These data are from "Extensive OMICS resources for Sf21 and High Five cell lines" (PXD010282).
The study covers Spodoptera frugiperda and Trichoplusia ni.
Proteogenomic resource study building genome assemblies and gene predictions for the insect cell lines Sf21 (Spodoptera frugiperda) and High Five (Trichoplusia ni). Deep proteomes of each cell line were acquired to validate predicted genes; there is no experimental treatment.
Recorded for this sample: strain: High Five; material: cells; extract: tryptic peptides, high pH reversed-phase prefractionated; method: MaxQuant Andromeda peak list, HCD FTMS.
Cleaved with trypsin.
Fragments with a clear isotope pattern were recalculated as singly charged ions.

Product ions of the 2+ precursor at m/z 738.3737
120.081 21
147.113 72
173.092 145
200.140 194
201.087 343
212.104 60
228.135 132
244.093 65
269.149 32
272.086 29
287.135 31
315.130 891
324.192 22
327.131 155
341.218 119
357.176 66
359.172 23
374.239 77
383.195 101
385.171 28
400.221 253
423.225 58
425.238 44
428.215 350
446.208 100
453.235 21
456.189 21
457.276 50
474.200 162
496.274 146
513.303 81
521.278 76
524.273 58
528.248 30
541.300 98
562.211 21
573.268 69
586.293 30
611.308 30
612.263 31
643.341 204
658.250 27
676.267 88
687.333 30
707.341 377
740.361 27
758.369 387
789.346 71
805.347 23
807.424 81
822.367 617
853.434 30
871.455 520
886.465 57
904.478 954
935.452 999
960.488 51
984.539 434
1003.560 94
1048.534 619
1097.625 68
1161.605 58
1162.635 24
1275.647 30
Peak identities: 147.113 is y1, 374.239 is y3, 521.278 is y4, 707.341 is y6, 822.367 is y7, 935.452 is y8, 1048.534 is y9, 201.087 is b2, 315.130 is b3, 428.215 is b4, 541.300 is b5, 457.276 is y4-CH4SO, 643.341 is y6-CH4SO, 758.369 is y7-CH4SO, 805.347 is y7-NH3, 871.455 is y8-CH4SO, 984.539 is y9-CH4SO, 1097.625 is y10-CH4SO, 524.273 is b5-NH3, 173.092 is a2, 287.135 is a3, 400.221 is a4, 513.303 is a5, 200.140 is internal-NL-CO, 228.135 is internal-NL, 244.093 is internal-EN, 341.218 is internal-NLL, 357.176 is internal-ENL
Matches:
- AENLLLDGEM(ox)NIK, very strong
Molecular formula: C62H106N16O23S
Theoretical neutral mass: 1474.7337 Da
Mass error: -0.6 ppm
Matched intensity: 72%